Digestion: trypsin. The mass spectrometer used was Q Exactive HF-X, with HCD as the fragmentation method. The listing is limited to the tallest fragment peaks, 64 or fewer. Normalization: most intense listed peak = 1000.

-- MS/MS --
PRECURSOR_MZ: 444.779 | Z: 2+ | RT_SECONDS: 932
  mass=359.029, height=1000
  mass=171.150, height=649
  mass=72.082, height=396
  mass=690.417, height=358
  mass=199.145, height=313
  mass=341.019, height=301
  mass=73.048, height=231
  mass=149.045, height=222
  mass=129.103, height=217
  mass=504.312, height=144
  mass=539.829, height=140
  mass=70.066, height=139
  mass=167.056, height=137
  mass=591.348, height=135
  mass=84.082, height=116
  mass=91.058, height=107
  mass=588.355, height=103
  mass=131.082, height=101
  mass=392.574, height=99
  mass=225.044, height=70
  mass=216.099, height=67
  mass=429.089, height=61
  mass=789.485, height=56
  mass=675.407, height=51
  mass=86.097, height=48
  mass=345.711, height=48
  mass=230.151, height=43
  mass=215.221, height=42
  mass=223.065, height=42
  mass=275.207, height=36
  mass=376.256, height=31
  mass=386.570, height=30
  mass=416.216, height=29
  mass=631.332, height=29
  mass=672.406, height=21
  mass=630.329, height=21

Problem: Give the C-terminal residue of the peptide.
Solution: Lysine [K].

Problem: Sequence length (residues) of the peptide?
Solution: Its length is 8 residues.

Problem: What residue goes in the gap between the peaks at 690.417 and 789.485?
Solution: The gap equals 99.068 and corresponds to valine (V), which has a residue mass of 99.068.

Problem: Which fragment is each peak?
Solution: 275.21 y2 | 376.26 y3 | 504.31 y4 | 591.35 y5 | 690.42 y6 | 345.71 y6(2+) | 789.49 y7 | 199.15 b2 | 129.10 y1-18 | 672.41 y6-18 | 171.15 a2 | 416.22 internal-VSQT | 72.08 imm(V) | 84.08 imm(K-17)

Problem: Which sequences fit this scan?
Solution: {"VVVSQTKK": "99%"}

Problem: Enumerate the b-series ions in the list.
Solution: b2.

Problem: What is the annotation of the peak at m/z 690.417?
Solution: Peak m/z 690.417 -> y6: the last 6 residues (VSQTKK), charge 1+.

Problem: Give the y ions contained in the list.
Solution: y2, y3, y4, y5, y6 and y7.

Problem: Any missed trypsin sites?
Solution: 1 altogether: after K7.